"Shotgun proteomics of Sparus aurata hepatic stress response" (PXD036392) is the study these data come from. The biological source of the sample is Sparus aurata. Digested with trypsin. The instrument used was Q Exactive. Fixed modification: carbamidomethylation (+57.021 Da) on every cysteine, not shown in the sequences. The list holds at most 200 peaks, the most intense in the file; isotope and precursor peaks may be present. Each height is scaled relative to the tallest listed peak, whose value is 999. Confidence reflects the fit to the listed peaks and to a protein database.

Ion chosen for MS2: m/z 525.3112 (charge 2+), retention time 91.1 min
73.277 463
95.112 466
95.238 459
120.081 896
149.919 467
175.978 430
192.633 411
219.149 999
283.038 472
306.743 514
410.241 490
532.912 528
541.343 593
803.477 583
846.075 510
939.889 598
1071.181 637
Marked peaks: 120.08 is immonium F, 219.15 is a2, 541.34 is y5, 803.48 is y7
Best hit: FVYVLVGPR
Reliability: fairly confident
Modifications: none
Error: +0.9 ppm
Protein: Anion exchange protein (SLC4A1, A0A671YMR7)
Species: Sparus aurata
Stretches of unproven order: F1-V2, Y3-V4, L5-R9